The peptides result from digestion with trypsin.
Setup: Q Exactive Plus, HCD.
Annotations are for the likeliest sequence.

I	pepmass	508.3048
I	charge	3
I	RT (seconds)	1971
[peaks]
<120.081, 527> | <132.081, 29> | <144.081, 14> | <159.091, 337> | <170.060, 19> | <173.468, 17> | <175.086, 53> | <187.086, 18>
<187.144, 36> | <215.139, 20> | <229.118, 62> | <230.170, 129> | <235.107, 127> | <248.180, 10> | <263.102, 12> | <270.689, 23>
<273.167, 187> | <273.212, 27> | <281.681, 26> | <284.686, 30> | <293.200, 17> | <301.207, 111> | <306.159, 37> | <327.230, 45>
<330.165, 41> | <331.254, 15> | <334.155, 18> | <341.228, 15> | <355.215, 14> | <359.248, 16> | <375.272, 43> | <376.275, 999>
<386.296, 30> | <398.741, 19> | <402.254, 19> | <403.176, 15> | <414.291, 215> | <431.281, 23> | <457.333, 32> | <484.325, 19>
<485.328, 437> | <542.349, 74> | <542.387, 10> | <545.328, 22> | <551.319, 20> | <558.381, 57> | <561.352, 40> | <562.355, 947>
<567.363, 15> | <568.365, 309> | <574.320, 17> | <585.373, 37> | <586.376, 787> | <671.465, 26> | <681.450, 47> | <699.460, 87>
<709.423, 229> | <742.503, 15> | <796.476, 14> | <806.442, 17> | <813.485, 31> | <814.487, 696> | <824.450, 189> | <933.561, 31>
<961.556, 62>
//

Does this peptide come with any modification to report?
Yes. Modification entry: a TMT 6/10/11-plex tag on the N-terminus and a TMT 6/10/11-plex tag on K9.

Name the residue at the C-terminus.
The residue is lysine (K).

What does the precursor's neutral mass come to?
A neutral mass of 1521.893 Da follows from (m/z − 1.00728) × 3.

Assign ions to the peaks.
376.275: y1
562.355: y2
281.681: y2++
709.423: y3
355.215: y3++
824.450: y4
301.207: b1
414.291: b2
485.328: b3
586.376: b4
699.460: b5
814.487: b6
961.556: b7
359.248: y1-NH3
545.328: y2-NH3
273.167: y2-NH3++
806.442: y4-H2O
568.365: b4-H2O
681.450: b5-H2O
796.476: b6-H2O
273.212: a1
386.296: a2
457.333: a3
558.381: a4
671.465: a5
933.561: a7
187.144: internal-TI-CO
215.139: internal-TI
229.118: internal-ID
235.107: internal-DF-CO
263.102: internal-DF
306.159: internal-FW-CO
330.165: internal-TID
334.155: internal-FW
120.081: imm(F)
159.091: imm(W)
230.170: tag ion

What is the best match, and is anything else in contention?
(tmt)-ALATIDFWK(tmt)
Certainty: very strong